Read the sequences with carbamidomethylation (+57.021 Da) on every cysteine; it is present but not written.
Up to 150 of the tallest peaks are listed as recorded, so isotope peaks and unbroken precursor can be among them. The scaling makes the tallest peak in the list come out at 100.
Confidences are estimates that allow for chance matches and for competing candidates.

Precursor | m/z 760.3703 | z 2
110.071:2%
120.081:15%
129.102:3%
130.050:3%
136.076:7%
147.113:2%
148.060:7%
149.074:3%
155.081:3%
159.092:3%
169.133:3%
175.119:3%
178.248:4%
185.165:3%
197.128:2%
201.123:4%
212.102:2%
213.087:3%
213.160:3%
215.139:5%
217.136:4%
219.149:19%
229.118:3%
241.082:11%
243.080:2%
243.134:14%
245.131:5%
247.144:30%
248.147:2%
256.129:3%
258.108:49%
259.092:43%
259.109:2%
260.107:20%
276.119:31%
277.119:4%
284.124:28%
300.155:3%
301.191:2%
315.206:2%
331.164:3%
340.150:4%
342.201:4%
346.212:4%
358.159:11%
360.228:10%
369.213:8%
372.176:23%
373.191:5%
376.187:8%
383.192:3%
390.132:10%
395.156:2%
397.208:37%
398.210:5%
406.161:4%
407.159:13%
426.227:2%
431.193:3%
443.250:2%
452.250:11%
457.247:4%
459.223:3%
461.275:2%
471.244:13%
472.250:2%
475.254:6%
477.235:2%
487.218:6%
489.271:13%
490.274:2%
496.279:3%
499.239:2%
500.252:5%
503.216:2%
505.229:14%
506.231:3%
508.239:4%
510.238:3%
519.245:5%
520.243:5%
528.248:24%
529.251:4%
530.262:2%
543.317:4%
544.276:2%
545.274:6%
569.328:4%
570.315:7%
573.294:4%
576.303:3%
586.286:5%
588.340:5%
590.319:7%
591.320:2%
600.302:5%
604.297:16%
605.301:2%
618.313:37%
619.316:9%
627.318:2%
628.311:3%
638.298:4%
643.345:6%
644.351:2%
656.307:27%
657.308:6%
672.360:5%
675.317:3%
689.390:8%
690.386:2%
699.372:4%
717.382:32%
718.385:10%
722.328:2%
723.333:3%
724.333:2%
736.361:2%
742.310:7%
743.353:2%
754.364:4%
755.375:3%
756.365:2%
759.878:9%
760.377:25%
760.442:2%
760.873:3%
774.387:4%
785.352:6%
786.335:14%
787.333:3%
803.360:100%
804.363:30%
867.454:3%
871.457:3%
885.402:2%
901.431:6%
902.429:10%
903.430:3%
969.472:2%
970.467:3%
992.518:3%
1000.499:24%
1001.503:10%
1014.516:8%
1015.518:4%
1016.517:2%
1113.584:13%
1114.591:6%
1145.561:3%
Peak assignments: [(148.060, "y1"), (276.119, "y2"), (407.159, "y3"), (520.243, "y4"), (803.360, "y7"), (902.429, "y8"), (247.144, "b2"), (360.228, "b3"), (489.271, "b4"), (618.313, "b5"), (717.382, "b6"), (871.457, "b8"), (1000.499, "b9"), (1113.584, "b10"), (130.050, "y1-H2O"), (258.108, "y2-H2O"), (259.092, "y2-NH3"), (390.132, "y3-NH3"), (503.216, "y4-NH3"), (785.352, "y7-H2O"), (786.335, "y7-NH3"), (885.402, "y8-NH3"), (600.302, "b5-H2O"), (699.372, "b6-H2O"), (219.149, "a2"), (461.275, "a4"), (590.319, "a5"), (689.390, "a6"), (155.081, "int PG"), (169.133, "int VP-CO"), (185.165, "int VI-CO"), (197.128, "int VP"), (201.123, "int EV-CO"), (213.160, "int VI"), (215.139, "int IE-CO"), (217.136, "int LM-CO"), (229.118, "int EV"), (243.134, "int IE"), (245.131, "int LM"), (260.107, "int MQ"), (284.124, "int PGE"), (300.155, "int GEL"), (340.150, "int EEV-H2O"), (342.201, "int VIE"), (358.159, "int EEV"), (372.176, "int IEE"), (373.191, "int LMQ"), (383.192, "int EVPG"), (397.208, "int PGEL"), (431.193, "int GELM"), (471.244, "int VIEE"), (528.248, "int PGELM"), (656.307, "int PGELMQ"), (120.081, "Imm-F"), (248.147, "b2 iso1"), (259.109, "y2-H2O iso1"), (277.119, "y2 iso1"), (398.210, "int PGEL iso1"), (472.250, "int VIEE iso1"), (490.274, "b4 iso1"), (529.251, "int PGELM iso1"), (591.320, "a5 iso1"), (619.316, "b5 iso1"), (657.308, "int PGELMQ iso1"), (718.385, "b6 iso1"), (787.333, "y7-NH3 iso1"), (804.363, "y7 iso1"), (903.430, "y8 iso1"), (1001.503, "b9 iso1"), (1114.591, "b10 iso1")]
Hits:
1. FVIEEVPGELMQE | secure, 99%
Molecular formula: C68H106N14O23S
Monoisotopic mass: 1518.7276 Da
Matched intensity: 71%
Bond coverage: 10 of 12
Measured neutral mass: 1518.726 Da
Peptide ends: one end was not made by the enzyme
Stretches of unproven order: F1-V2, P7-G8

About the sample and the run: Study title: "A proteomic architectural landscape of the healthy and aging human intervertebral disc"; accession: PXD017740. The sample was taken from Homo sapiens. Experimental condition: material: intervertebral disc; extract: 4M guanidine hydrochloride extract, tryptic peptides; fraction: high pH reversed-phase fraction 2. The proteins had been digested by trypsin. The instrument in this experiment was Orbitrap Fusion Lumos; ions were fragmented by HCD.